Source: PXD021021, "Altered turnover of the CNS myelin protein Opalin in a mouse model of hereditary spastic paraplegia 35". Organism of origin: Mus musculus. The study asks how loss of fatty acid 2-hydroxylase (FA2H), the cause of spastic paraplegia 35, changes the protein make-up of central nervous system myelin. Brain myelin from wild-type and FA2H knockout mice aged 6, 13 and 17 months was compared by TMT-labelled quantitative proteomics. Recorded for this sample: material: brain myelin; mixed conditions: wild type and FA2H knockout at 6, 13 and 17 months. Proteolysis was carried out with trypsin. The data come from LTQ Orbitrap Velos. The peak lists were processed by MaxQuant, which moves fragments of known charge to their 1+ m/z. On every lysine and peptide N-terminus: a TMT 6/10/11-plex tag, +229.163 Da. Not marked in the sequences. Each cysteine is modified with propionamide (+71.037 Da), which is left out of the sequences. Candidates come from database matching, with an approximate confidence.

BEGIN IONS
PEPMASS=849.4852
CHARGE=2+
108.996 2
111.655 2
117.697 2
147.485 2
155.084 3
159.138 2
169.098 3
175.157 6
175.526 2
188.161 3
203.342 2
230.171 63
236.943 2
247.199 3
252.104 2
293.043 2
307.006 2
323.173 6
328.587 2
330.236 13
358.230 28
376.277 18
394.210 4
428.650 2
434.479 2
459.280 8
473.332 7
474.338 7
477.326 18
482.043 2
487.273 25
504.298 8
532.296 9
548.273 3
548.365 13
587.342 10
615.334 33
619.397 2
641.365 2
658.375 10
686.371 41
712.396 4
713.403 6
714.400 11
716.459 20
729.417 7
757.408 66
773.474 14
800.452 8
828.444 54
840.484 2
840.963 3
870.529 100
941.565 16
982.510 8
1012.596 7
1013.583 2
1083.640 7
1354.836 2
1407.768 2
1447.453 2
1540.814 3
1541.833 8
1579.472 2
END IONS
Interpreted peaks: y1 at 376.277, y2 at 477.326, y3 at 548.365, y4 at 619.397, y5 at 716.459, y6 at 773.474, y7 at 870.529, y8 at 941.565, y9 at 1012.596, y10 at 1083.640, b1 at 358.230, b2 at 487.273, b3 at 615.334, b4 at 686.371, b5 at 757.408, b6 at 828.444, b8 at 982.510, a1 at 330.236, a2 at 459.280, a3 at 587.342, a4 at 658.375, a5 at 729.417, a6 at 800.452, parent-H2O(2+) at 840.484, internal PG at 155.084, internal AP at 169.098, internal APGP at 323.173, internal PGPAA at 394.210, whole tag at 230.171
Call: QEQAAAPGPAATK
ID confidence: 99%
Could also be: -
Calculated monoisotopic mass: 1696.9514 Da | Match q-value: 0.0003 | Residues the ladder does not order: none